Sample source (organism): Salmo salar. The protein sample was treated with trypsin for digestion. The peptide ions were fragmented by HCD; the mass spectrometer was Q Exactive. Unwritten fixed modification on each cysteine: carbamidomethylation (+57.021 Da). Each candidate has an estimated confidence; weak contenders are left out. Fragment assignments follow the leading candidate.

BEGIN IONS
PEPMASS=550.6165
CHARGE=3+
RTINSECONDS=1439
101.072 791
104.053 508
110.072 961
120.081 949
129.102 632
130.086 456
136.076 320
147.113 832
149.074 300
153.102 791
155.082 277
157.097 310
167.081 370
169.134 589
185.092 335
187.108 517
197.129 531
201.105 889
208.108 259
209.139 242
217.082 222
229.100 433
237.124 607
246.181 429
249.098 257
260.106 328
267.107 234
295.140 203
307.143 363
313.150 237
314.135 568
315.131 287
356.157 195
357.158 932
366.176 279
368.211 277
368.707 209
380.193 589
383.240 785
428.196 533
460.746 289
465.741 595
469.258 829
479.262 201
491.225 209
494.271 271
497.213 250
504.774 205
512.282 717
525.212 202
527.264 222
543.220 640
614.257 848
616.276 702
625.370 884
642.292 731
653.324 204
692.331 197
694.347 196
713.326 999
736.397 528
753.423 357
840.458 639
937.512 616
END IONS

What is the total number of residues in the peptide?
The peptide has 15 residues.

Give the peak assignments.
101.072 = imm. Q, 104.053 = imm. M, 110.072 = imm. H, 129.102 = y1-H2O+, 130.086 = y1-NH3+, 147.113 = y1+, 157.097 = internal PS-CO, 167.081 = internal PS-H2O, 169.134 = a2+, 185.092 = internal PS, 197.129 = b2+, 201.105 = internal PM-CO, 229.100 = internal PM, 246.181 = y2+, 249.098 = internal EH-H2O, 260.106 = internal MQ, 267.107 = internal EH, 295.140 = internal PSQ-H2O, 313.150 = internal PSQ, 315.131 = internal QAD, 357.158 = internal PMQ, 366.176 = internal EHV, 368.211 = y6-H2O++, 368.707 = y6-NH3++, 380.193 = internal LEH, 383.240 = y3+, 428.196 = internal PMQA, 460.746 = y8-NH3++, 469.258 = y8++, 479.262 = internal LEHV, 494.271 = y4-H2O+, 504.774 = y9++, 512.282 = y4+, 527.264 = b5+, 543.220 = internal PMQAD, 614.257 = internal PMQADA, 625.370 = y5+, 642.292 = b6+, 653.324 = y12-NH3++, 713.326 = b7+, 736.397 = y6-NH3+, 753.423 = y6+, 840.458 = y7+, 937.512 = y8+

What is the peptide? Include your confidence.
* VPMQADAPSQLEHVK (0.98)

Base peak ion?
It is b7+ at m/z 713.326: the first 7 residues (VPMQADA), charge 1+.

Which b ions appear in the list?
b2, b5, b6 and b7.

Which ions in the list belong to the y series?
y1, y2, y3, y4, y5, y6, y7, y8 and y9.

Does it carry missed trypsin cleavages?
None were missed.